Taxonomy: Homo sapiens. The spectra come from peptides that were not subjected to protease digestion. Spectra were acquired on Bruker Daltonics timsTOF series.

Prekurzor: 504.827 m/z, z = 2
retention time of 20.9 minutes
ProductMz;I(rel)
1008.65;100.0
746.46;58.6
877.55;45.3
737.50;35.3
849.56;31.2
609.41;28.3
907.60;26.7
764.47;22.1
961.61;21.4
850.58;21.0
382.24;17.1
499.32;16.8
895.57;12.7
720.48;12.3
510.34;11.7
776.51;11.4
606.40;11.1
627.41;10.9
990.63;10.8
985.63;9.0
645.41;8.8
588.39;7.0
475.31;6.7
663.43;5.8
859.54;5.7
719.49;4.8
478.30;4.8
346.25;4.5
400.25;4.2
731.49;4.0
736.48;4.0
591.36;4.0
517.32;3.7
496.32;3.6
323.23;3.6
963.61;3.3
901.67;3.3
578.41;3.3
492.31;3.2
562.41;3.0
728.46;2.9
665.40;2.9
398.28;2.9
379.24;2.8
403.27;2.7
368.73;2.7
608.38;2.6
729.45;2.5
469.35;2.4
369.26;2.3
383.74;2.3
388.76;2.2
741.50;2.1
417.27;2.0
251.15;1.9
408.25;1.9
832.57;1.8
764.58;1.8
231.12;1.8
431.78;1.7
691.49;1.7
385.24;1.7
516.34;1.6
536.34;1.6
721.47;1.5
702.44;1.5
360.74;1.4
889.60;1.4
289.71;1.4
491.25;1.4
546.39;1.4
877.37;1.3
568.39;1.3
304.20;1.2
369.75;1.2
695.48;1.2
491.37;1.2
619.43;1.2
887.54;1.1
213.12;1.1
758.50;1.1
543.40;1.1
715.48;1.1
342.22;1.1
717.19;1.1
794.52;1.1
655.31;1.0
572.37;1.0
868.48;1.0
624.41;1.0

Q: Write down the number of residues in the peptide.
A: Length: 9 residues.

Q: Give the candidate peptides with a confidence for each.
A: TGLKVKHLL 99%

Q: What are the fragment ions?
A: 251.15 = HL internal, 369.26 = y(6)++, 369.75 = y(6)++ 13C, 379.24 = KHL internal, 382.24 = y(3), 398.28 = GLKV internal, 400.25 = b(4), 469.35 = LKVK internal, 478.30 = VKHL internal, 499.32 = b(5), 510.34 = y(4), 609.41 = y(5), 627.41 = b(6), 736.48 = a(7), 737.50 = y(6), 746.46 = b(7)-H2O, 764.47 = b(7), 849.56 = a(8), 850.58 = y(7), 859.54 = b(8)-H2O, 877.55 = b(8), 907.60 = y(8), 1008.65 = prec

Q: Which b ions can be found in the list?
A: b4, b5, b6, b7 and b8.